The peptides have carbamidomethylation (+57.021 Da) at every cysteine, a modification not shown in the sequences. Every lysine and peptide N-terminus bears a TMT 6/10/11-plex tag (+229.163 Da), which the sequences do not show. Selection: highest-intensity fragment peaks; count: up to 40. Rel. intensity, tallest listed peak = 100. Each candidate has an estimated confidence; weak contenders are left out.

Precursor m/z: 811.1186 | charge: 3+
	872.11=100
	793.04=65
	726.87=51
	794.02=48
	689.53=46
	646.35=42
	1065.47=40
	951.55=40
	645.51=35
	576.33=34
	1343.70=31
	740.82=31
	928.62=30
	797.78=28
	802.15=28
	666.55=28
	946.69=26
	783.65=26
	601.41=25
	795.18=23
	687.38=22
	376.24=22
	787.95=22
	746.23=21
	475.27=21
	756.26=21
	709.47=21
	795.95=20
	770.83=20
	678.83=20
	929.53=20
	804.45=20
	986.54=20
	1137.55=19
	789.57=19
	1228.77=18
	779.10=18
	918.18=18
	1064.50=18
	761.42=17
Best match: SVTVAEGLIEDHFDITVK
Est. probability: 99%
Theoretical neutral mass: 2430.3412 Da | Matched intensity: 37% | Bonds covered: 10 of 17 | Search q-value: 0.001 | Observed mass: 2430.334 Da | Residues the ladder does not order: S1-A5, E6-L8, I9-E10
Peaks accounted for: 376.24 is y1, 475.27 is y2, 576.33 is y3, 687.38 is b5, 689.53 is y4, 740.82 is b12^2, 804.45 is y5, 872.11 is b14^2, 928.62 is b15^2, 951.55 is y6, 986.54 is b8, 1228.77 is b10, 1343.70 is b11

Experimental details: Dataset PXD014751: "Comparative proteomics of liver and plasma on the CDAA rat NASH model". Source species: Rattus norvegicus. Sample details: strain: Han Wistar (RjHan:WI); time: 12 weeks on diet; diet: CDAA and CSAA animals mixed in one TMT plex. Protein cleavage by trypsin. Which instrument and fragmentation? Orbitrap Fusion Lumos and CID. The fragment scans are low resolution (about ±0.5 m/z).